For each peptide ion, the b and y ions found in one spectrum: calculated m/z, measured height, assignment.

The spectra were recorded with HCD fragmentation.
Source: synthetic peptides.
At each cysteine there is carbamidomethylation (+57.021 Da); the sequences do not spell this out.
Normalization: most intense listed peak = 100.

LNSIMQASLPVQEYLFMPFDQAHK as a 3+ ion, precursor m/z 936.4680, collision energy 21
<228.1343, 29> b2
<315.1663, 34> b3
<421.7114, 9> y7++
<428.2504, 23> b4
<487.2317, 6> y8++
<559.2908, 17> b5
<560.7659, 9> y9++
<617.3079, 9> y10++
<687.3494, 17> b6
<698.8395, 6> y11++
<758.3865, 23> b7
<827.3901, 9> y13++
<842.4155, 71> y7
<845.4186, 14> b8
<925.4507, 91> y15++
<958.5026, 20> b9
<973.4560, 26> y8
<981.9927, 31> y16++
<1025.5088, 86> y17++
<1061.0273, 80> y18++
<1120.5244, 29> y9
<1125.0566, 66> y19++
<1190.5769, 100> y20++
<1233.6085, 9> y10
<1247.1189, 11> y21++
<1290.6349, 20> y22++
<1411.7250, 3> b13

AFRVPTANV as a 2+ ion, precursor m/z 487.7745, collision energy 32
<118.0863, 27> y1
<219.1128, 4> b2
<232.1292, 37> y2
<237.6448, 1> b4++
<286.1712, 13> b5++
<303.1663, 2> y3
<336.6950, 12> b6++
<372.2136, 10> b7++
<375.2139, 39> b3
<429.2350, 7> b8++
<474.2823, 43> b4
<501.2667, 8> y5
<571.3351, 5> b5
<600.3351, 4> y6
<672.3828, 65> b6
<743.4199, 100> b7
<756.4363, 10> y7
<857.4628, 77> b8
<903.5047, 2> y8

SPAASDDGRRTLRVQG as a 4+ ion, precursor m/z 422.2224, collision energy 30
<185.0921, 6> b2
<256.1292, 3> b3
<327.1663, 1> b4
<329.2053, 1> y8+++
<348.2125, 34> y9+++
<386.5548, 14> y10+++
<424.8971, 2> y11+++
<453.9078, 4> y12+++
<477.5868, 30> y13+++
<501.2658, 100> y14+++
<521.8151, 3> y9++
<533.6168, 18> y15+++
<579.3286, 1> y10++
<673.3992, 1> y6
<680.3580, 2> y12++
<751.3951, 1> y14++

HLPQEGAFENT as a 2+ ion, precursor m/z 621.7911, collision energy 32
<120.0655, 17> y1
<234.1084, 29> y2
<251.1503, 100> b2
<303.1557, 5> b5++
<331.6665, 17> b6++
<363.1510, 5> y3
<367.1850, 7> b7++
<476.2616, 11> b4
<510.2195, 3> y4
<605.3042, 12> b5
<662.3256, 23> b6
<733.3628, 88> b7
<767.3206, 5> y7
<880.4312, 46> b8
<992.4319, 3> y9
<1009.4738, 41> b9
<1123.5167, 6> b10

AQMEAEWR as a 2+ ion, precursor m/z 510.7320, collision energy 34
<175.1190, 14> y1
<200.1030, 54> b2
<331.1435, 3> b3
<361.1983, 41> y2
<490.2408, 8> y3
<561.2780, 35> y4
<690.3206, 38> y5
<821.3610, 100> y6

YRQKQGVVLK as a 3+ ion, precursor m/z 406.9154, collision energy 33
<147.1128, 100> y1
<260.1969, 56> y2
<288.6663, 8> b4++
<320.1717, 34> b2
<352.6956, 24> b5++
<359.2653, 22> y3
<381.2063, 15> b6++
<430.7405, 21> b7++
<448.2303, 20> b3
<480.2747, 9> b8++
<515.3552, 34> y5
<576.3253, 62> b4
<643.4138, 11> y6
<704.3839, 8> b5
<761.4053, 10> b6
<860.4737, 14> b7
<959.5421, 6> b8

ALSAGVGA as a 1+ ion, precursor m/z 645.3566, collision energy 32
<147.0764, 33> y2
<185.1284, 55> b2
<246.1448, 21> y3
<272.1605, 59> b3
<303.1663, 28> y4
<343.1976, 14> b4
<374.2034, 25> y5
<400.2191, 100> b5
<461.2354, 16> y6
<499.2875, 44> b6
<556.3090, 6> b7

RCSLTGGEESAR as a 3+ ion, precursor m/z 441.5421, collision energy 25
<175.1190, 10> y1
<202.5892, 3> b3++
<231.6190, 2> y4++
<246.1561, 10> y2
<259.1312, 3> b4++
<296.1403, 6> y5++
<309.6550, 36> b5++
<317.1390, 5> b2
<324.6510, 7> y6++
<333.1881, 54> y3
<338.1658, 3> b6++
<353.1617, 11> y7++
<366.6765, 8> b7++
<403.6856, 16> y8++
<404.1711, 42> b3
<431.1978, 3> b8++
<462.2307, 100> y4
<517.2551, 90> b4
<591.2733, 29> y5
<618.3028, 50> b5
<648.2947, 40> y6
<675.3243, 25> b6
<705.3162, 89> y7
<732.3458, 27> b7
<806.3639, 24> y8
<861.3883, 11> b8

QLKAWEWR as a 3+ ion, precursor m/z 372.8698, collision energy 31
<175.1190, 27> y1
<361.1983, 100> y2
<438.2298, 5> y6++
<441.2820, 2> b4
<490.2408, 46> y3
<676.3202, 14> y4
<747.3573, 18> y5
<875.4523, 1> y6

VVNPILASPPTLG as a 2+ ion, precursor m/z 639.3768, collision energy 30
<189.1234, 35> y2
<199.1441, 17> b2
<313.1870, 21> b3
<387.2238, 14> y4
<410.2398, 9> b4
<484.2766, 100> y5
<523.3239, 10> b5
<571.3086, 33> y6
<636.4079, 10> b6
<642.3457, 4> y7
<707.4450, 14> b7
<755.4298, 3> y8
<794.4771, 18> b8
<965.5666, 2> y10
<1089.6302, 2> b11